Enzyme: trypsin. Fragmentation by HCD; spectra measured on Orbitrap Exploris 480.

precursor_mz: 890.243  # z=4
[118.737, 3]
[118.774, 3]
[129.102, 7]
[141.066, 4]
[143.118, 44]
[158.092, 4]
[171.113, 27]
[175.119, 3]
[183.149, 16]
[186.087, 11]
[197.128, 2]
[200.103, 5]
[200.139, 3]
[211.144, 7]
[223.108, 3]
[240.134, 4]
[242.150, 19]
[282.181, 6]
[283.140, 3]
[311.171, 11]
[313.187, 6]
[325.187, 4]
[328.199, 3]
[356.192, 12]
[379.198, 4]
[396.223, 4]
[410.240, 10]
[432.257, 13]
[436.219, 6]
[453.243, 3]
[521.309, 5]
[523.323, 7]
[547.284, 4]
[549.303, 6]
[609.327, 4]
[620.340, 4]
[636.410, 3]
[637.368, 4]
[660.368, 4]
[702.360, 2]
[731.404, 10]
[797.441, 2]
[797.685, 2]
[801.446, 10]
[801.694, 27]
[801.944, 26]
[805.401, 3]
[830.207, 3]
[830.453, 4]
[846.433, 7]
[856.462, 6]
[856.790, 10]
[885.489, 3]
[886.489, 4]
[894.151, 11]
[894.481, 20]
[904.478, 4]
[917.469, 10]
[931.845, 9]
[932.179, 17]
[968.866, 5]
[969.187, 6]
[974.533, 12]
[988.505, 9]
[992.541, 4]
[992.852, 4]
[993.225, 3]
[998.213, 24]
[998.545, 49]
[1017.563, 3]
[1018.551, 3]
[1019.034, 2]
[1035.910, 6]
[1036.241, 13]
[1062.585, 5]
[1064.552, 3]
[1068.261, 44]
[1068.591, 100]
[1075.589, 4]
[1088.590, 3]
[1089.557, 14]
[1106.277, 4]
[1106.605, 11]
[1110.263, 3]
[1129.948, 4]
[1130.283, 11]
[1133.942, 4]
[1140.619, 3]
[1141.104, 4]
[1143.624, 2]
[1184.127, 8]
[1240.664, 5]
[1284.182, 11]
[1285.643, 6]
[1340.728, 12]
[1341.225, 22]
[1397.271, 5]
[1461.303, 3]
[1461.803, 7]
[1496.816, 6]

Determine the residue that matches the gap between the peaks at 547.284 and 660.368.
The spacing of 113.084 matches leucine or isoleucine (L/I), whose residue mass is 113.084.

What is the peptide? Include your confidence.
GIANPIAQILSLSMLLRYSLGEKTAADAIDSAVR
Confidence: 99%

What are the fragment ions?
[(1068.591, "y30+++ isotope"), (998.545, "y28+++ isotope"), (1068.261, "y30+++"), (143.118, "a2"), (171.113, "b2"), (998.213, "y28+++"), (1341.225, "y25++ isotope"), (894.481, "y25+++ isotope"), (242.150, "b3"), (932.179, "y26+++ isotope"), (183.149, "int PI-CO"), (1089.557, "y11"), (1036.241, "y29+++ isotope"), (432.257, "y4"), (1340.728, "y25++"), (974.533, "y27+++"), (356.192, "b4"), (1284.182, "y24++"), (1106.605, "y31+++ isotope"), (894.151, "y25+++"), (1130.283, "y32+++ isotope"), (186.087, "int AN"), (731.404, "y7"), (917.469, "y9"), (410.240, "int PIAQ"), (856.790, "y24+++ isotope"), (988.505, "y10"), (931.845, "y26+++"), (1184.127, "y22++"), (846.433, "y8"), (523.323, "int PIAQI"), (211.144, "int PI"), (1461.803, "y27++ isotope"), (1035.910, "y29+++"), (436.219, "b5-NH3"), (282.181, "int PIA"), (313.187, "int IAQ"), (549.303, "b6-NH3"), (856.462, "y24+++"), (1496.816, "y28++"), (1397.271, "y26++"), (200.103, "int AQ"), (1240.664, "y23++"), (660.368, "y6"), (396.223, "int IANP"), (158.092, "y1-NH3"), (1106.277, "y31+++"), (325.187, "int NPI"), (620.340, "b7-NH3"), (609.327, "y12++"), (547.284, "y5"), (1129.948, "y32+++"), (637.368, "b7"), (453.243, "b5"), (175.119, "y1"), (636.410, "int PIAQIL"), (1140.619, "y21++"), (1018.551, "y19++"), (328.199, "y3-NH3"), (1461.303, "y27++"), (283.140, "int ANP"), (702.360, "y14++")]